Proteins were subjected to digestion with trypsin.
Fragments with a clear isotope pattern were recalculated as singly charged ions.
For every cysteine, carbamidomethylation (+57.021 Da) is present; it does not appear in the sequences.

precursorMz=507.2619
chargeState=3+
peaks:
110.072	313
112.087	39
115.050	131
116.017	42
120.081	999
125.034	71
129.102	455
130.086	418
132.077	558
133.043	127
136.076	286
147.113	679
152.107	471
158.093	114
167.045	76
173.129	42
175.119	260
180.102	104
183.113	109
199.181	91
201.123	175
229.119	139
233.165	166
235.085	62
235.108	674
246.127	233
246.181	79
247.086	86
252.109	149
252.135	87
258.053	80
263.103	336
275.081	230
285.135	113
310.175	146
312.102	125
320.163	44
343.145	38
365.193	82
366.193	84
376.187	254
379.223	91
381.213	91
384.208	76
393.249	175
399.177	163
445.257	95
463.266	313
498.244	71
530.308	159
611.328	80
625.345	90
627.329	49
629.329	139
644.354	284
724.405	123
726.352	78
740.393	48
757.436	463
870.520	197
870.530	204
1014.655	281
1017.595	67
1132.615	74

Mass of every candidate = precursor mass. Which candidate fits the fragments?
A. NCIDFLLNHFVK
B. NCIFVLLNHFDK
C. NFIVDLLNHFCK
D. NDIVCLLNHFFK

Result: A, NCIDFLLNHFVK.

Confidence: 99%
Interpreted peaks: 147.113 y1+ | 246.181 y2+ | 393.249 y3+ | 530.308 y4+ | 644.354 y5+ | 757.436 y6+ | 379.223 y6++ | 870.520 y7+ | 1017.595 y8+ | 1132.615 y9+ | 275.081 b2+ | 129.102 y1-H2O+ | 130.086 y1-NH3+ | 627.329 y5-NH3+ | 258.053 b2-NH3+ | 247.086 a2+ | 365.193 internal LNH | 376.187 internal IDF | 399.177 internal NHF | 498.244 internal NHFV | 110.072 imm H | 120.081 imm F | 133.043 imm C(cam)